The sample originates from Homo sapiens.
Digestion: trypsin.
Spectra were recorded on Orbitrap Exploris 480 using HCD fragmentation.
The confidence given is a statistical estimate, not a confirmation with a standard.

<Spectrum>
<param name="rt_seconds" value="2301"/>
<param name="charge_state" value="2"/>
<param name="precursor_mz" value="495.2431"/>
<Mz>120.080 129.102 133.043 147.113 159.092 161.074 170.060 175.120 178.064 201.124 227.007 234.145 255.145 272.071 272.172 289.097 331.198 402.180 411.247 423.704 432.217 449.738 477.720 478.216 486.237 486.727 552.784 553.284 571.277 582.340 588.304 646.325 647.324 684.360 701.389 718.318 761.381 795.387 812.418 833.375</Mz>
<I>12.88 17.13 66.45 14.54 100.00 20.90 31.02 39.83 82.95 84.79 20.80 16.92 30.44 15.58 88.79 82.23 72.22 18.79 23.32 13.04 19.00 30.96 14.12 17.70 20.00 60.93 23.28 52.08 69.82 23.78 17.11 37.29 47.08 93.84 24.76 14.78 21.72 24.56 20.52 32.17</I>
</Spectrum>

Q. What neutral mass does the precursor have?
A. 988.472 Da, where the mass equals 2 times (m/z − 1.00728).

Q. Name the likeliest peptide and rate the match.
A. C(+57.02)QIC(+57.02)RPR (0.95)

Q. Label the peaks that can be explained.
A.
175.12 → y1
272.17 → y2
588.30 → y4
701.39 → y5
289.10 → b2
402.18 → b3
718.32 → b5
255.15 → y2-NH3
411.25 → y3-NH3
571.28 → y4-NH3
684.36 → y5-NH3
812.42 → y6-NH3
272.07 → b2-NH3
133.04 → a1
486.24 → p-H2O²⁺
486.73 → p-NH3²⁺

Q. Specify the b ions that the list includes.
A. b2, b3 and b5.

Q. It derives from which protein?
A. Histone acetyltransferase KAT6A (KAT6A, Q92794), residues 307 to 313.